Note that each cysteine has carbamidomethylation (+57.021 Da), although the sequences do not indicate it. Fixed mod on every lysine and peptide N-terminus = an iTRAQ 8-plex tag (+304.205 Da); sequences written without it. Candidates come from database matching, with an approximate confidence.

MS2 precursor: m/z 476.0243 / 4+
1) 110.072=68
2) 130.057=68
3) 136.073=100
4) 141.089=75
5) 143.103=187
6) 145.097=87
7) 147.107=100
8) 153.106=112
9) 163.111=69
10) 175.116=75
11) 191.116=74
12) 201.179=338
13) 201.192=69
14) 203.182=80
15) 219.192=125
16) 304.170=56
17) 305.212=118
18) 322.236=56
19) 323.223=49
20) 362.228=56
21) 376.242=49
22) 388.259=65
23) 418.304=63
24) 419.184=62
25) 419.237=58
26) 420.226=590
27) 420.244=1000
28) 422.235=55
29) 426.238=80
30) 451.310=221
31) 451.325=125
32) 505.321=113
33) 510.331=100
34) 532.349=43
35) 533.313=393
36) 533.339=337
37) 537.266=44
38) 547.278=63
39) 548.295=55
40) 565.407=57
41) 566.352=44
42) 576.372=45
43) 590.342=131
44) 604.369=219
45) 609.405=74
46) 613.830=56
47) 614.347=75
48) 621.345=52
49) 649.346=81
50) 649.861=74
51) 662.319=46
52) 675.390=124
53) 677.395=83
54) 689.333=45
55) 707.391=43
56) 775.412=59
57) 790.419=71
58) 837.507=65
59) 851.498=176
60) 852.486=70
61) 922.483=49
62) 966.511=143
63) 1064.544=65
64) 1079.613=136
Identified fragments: 451.325 y1+, 566.352 y2+, 851.498 y4+, 966.511 y5+, 1079.613 y6+, 613.830 y7++, 649.346 y8++, 420.244 b1+, 533.339 b2+, 604.369 b3+, 675.390 b4+, 505.321 a2+, 576.372 a3+
Proposed peptide: DIAAFLDERDK
Confidence: secure, 99%
Close rivals: none found
PTMs: only the fixed ones; Formula: C70[13C]14H137N21[15N]2O26; Mass error: +8.7 ppm; Explained intensity: 34%; Backbone bonds with an ion: 9 of 10; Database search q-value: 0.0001; Taxon: Arachis hypogaea

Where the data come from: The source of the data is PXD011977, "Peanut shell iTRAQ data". Derived from Arachis hypogaea. Sample conditions: run type: fraction series; material: shell; extract: high-pH reversed-phase peptide fraction; itraq channels: mixed treatment conditions. Digested with trypsin. Spectra from TripleTOF 5600.